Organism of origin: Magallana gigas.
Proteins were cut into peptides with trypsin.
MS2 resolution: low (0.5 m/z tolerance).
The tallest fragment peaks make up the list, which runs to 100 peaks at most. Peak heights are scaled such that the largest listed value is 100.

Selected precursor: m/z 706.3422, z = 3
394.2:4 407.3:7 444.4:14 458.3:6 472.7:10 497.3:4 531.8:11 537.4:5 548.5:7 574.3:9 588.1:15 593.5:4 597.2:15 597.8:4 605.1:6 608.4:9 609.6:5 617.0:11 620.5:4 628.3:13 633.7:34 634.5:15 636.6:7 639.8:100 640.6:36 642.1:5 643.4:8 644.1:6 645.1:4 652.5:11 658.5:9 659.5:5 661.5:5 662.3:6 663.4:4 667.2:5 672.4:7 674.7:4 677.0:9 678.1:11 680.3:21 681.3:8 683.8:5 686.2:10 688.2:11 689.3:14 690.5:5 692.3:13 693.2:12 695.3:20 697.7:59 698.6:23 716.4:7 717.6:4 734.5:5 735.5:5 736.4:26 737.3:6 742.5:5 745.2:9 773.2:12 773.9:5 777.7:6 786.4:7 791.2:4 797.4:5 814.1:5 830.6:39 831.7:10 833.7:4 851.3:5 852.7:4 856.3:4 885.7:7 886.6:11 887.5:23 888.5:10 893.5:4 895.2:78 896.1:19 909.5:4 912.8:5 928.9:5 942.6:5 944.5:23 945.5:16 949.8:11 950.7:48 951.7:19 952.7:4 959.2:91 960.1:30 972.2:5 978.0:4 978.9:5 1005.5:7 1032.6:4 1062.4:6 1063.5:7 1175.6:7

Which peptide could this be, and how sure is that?
SLQEDLQEHQGSLDYINK
Estimated probability: 0.99

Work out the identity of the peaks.
y4 at 537.4, y8 at 909.5, y10++ +HQ at 588.1, y12++ +QE at 716.4, y13++ +L at 773.2, y14++ +D at 830.6, y15++ +E at 895.2, y15+++ at 597.2, y16++ +Q at 959.2, y16+++ at 639.8, b4 at 458.3, b6 +DL at 686.2, b11++ at 633.7, b12++ +S at 677.0, b9-H2O++ at 531.8, y11++ or y5 at 652.5

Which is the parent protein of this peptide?
Dystrophin (A0A8W8JFQ6), residues 927 to 944 (other genes whose proteins hold it: 1).

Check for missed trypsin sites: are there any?
Missed sites: 0.

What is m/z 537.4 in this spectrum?
The peak at m/z 537.4 belongs to y4, i.e. the last 4 residues (YINK), charge 1+.